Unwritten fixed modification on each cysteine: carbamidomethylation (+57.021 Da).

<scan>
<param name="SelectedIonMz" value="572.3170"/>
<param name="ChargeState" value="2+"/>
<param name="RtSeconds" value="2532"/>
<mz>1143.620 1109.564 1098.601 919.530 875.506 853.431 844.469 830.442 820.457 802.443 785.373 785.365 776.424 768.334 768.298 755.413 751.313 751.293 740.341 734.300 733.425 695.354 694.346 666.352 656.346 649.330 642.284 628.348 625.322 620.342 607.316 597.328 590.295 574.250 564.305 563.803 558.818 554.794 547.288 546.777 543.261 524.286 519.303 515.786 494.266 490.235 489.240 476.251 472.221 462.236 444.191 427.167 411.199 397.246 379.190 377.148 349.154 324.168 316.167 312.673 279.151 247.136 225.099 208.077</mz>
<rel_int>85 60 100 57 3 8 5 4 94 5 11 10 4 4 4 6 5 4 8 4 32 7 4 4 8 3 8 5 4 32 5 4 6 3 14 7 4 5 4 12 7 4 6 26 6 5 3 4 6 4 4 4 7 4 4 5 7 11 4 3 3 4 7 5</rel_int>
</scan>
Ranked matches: unassigned
Precursor neutral mass: 1142.619 Da

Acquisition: Protease for the digest: trypsin. Source instrument: Q Exactive.